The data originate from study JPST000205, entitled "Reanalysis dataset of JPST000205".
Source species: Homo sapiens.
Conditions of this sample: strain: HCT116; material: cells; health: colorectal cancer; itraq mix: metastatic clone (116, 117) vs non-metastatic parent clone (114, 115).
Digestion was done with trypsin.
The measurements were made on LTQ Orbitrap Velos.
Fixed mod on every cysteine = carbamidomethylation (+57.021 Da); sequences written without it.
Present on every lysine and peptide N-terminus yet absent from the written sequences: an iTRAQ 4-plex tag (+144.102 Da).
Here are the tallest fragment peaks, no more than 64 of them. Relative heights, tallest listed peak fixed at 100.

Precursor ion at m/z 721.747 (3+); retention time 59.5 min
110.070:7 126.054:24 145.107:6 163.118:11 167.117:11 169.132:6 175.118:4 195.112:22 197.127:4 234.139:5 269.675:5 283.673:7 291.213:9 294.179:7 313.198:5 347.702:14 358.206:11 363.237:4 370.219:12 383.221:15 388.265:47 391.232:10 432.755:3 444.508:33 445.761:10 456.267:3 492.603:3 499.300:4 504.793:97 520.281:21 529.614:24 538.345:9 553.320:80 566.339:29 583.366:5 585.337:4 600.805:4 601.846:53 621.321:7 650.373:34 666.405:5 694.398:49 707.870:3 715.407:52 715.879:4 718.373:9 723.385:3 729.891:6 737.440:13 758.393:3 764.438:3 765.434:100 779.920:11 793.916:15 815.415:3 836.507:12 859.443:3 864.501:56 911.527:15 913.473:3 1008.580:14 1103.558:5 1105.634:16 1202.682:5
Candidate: PAGPVQAVPPPPPVPTEPK (90%)
Modifications: only the fixed ones
Explained intensity: 75%
Source protein: Splicing factor 3A subunit 1 (SF3A1, Q15459)
Position in protein: 2-20
Measured neutral mass: 2162.219 Da
Order not fixed by the main ion series: P1-A2, P4-V5, P13-V14, P15-E17
What each peak is:
765.43 → b7
504.79 → y8^2
553.32 → y9^2
864.50 → b8
601.85 → y10^2
715.41 → y5
694.40 → b6
388.27 → y2
650.37 → y11^2
566.34 → b5
195.11 → internal-PP
1105.63 → y9
911.53 → y7
1008.58 → y8
737.44 → a7
370.22 → b3
836.51 → a8
167.12 → internal-PP-CO
358.21 → y5^2
391.23 → internal-VPPP
291.21 → y1
538.35 → a5
294.18 → internal-VPP
621.32 → internal-PPVPTE
145.11 → intact tag
169.13 → internal-PV-CO
313.20 → b2
666.41 → a6
1202.68 → y10
197.13 → internal-PV
499.30 → y3-H2O
585.34 → internal-PPPPPV
456.27 → y7^2